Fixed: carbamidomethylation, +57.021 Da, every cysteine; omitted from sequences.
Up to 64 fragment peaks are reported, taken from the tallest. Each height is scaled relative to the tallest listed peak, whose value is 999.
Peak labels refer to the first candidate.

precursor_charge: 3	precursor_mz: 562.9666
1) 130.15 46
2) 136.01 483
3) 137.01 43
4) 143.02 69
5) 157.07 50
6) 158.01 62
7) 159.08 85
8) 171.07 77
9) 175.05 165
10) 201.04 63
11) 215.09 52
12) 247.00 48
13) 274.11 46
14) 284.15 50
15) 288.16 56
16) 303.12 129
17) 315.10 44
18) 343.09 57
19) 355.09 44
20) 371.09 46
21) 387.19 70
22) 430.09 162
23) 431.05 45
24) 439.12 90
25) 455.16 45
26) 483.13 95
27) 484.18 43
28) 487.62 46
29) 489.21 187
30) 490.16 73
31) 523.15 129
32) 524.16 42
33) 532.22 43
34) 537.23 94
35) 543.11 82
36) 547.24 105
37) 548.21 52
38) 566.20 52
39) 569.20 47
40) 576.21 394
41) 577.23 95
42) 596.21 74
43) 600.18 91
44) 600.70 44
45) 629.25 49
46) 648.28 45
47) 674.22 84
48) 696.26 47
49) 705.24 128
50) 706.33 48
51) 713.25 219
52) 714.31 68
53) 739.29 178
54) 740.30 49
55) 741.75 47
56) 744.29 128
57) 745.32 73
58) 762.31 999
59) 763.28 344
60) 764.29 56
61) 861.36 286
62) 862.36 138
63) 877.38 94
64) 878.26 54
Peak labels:
| m/z | ion |
|---|---|
| 143.02 | a2 |
| 157.07 | y1-H2O |
| 158.01 | y1-NH3 |
| 171.07 | b2 |
| 175.05 | y1 |
| 274.11 | y4++ |
| 284.15 | b3 |
| 288.16 | y2 |
| 355.09 | b4 |
| 387.19 | y3 |
| 483.13 | b10-H2O++ or b10-NH3++ |
| 547.24 | y4 |
| 548.21 | y4 isotope |
| 648.28 | y5 |
| 696.26 | b7-NH3 |
| 705.24 | y6 |
| 706.33 | y6 isotope |
| 713.25 | b7 |
| 714.31 | b7 isotope |
| 744.29 | y7-H2O |
| 762.31 | y7 |
| 763.28 | y7 isotope |
| 861.36 | y8 |
| 862.36 | y8 isotope |
First choice: VAIAENDLVGGTCVIR, probability 99%
Mods: only the fixed ones | Formula: C71H123N21O24S | Error: +0.5 ppm | Share of listed intensity explained: 48% | Backbone bonds with an ion: 12 of 15 | Neutral mass: 1685.878 Da | Residues whose order the peaks leave open: V1-A2, E5-D7

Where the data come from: Species: Trichodesmium erythraeum IMS101. The sample: strain: IMS101. Proteins were cut into peptides with trypsin. Run on Orbitrap Fusion. Fragment masses are of low resolution, good to about 0.5 m/z.